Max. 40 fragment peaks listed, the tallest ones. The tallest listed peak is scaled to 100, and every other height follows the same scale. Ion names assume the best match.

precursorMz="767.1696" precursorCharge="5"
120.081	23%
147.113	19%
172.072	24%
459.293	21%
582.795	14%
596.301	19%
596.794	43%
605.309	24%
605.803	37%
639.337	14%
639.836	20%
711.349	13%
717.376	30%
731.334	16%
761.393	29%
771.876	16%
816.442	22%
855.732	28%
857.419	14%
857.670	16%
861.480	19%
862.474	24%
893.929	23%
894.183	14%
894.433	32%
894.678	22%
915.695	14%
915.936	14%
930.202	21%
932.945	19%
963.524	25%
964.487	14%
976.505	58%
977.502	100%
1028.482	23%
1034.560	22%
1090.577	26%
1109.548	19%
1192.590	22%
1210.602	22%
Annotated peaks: {"147.113": "y1 +K", "459.293": "y4 +PSK", "717.376": "y6 +EE", "816.442": "y7 +V", "963.524": "y8 +F", "1034.560": "y9 +A", "731.334": "y19(3+)", "855.732": "y22(3+) +PYL", "1028.482": "y27(3+)", "172.072": "b2 +NG", "120.081": "Imm-F"}
Best candidate: NGSFWRPPPLNPYLHGMSEEQETEAFVEEPSKK at M+1 (prob. 0.85)
Molecular formula: C172H252N44O54S
Explained intensity: 26%
Bond coverage: 10 of 32
Species: Homo sapiens
Residues whose order the peaks leave open: N1-G2, S3-R6, P7-N11, P12-L14, H15-E24, P30-K32

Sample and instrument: The sample derives from Homo sapiens. The peptides come from proteins digested with trypsin. Fragmentation was carried out by HCD.